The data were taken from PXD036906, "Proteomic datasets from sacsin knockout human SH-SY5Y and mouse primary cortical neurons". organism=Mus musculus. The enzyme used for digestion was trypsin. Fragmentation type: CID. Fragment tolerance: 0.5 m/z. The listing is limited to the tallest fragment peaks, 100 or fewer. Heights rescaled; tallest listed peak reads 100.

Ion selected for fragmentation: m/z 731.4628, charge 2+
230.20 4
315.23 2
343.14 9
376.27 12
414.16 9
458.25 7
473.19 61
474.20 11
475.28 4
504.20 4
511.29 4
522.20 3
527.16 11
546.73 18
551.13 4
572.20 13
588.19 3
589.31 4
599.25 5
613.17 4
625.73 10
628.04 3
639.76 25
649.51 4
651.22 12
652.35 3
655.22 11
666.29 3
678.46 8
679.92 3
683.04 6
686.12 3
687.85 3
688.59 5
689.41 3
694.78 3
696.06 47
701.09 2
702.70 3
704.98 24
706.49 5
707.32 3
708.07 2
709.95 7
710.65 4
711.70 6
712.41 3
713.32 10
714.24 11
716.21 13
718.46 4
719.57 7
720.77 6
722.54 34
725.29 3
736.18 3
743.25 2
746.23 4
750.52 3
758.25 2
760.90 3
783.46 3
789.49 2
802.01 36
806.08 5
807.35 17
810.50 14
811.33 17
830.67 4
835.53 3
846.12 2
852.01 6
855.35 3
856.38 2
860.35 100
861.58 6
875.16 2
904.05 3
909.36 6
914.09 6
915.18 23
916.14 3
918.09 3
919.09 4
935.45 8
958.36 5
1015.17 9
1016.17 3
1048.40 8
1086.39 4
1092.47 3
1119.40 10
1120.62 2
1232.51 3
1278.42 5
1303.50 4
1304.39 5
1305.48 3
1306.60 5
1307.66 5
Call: (+229.16)-LALQGVFQK(+229.16), probability 0.99
Modifications: a TMT 6/10/11-plex tag on the N-terminus and a TMT 6/10/11-plex tag on K9; Molecular formula: C63[13C]8H118N14[15N]2O16; Calculated mass: 1460.9121 Da; Precursor mass error: -0.7 ppm; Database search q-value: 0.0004; Protein: Unc-13 homolog B (Unc13b, A0A140LHX5); Protein positions: 581-589; Protein's organism: Mus musculus; Measured neutral mass: 1460.911 Da
Explained peaks: [(343.14, "b1"), (414.16, "b2"), (504.20, "y2"), (527.16, "b3"), (651.22, "y3"), (652.35, "y3 13C"), (655.22, "b4"), (712.41, "b5"), (722.54, "precursor-H2O 2+"), (807.35, "y5"), (811.33, "b6"), (935.45, "y6"), (958.36, "b7"), (1048.40, "y7"), (1086.39, "b8"), (1119.40, "y8")]